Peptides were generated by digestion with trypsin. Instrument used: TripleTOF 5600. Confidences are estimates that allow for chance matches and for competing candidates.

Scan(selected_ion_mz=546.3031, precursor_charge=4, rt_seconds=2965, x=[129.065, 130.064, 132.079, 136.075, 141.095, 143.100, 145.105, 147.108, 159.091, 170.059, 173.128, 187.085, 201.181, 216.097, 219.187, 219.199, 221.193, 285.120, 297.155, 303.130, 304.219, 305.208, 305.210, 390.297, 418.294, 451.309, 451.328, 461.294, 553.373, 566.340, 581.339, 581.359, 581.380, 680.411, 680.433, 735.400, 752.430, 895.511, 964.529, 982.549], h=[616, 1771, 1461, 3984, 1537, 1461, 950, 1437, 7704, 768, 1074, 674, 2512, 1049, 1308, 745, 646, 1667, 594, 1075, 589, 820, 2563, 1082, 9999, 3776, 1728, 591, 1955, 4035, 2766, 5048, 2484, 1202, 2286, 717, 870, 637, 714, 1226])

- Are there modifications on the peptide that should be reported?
  Yes, this peptide has an iTRAQ 8-plex tag on the N-terminus and an iTRAQ 8-plex tag on K13.

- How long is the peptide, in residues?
  The peptide has 13 residues.

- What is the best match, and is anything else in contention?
  [+304.2054]-LYVTNSLFSTWDK[+304.2054] (prob. 0.99)

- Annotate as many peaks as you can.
  136.075	immonium Y
159.091	immonium W
216.097	int(TN)
285.120	int(TNS-H2O)
303.130	int(TNS)
305.210	tag ion
390.297	a1+
418.294	b1+
553.373	a2+
566.340	y2+
581.359	b2+
680.433	b3+
735.400	y3-NH3+
752.430	y3+
895.511	b5+
964.529	b6-H2O+
982.549	b6+

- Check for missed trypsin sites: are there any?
  There are none.

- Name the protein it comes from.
  Methanethiol oxidase (Ahy_B04g069106, A0A444ZBQ0), residues 425 to 437 (other genes whose proteins hold it: 1).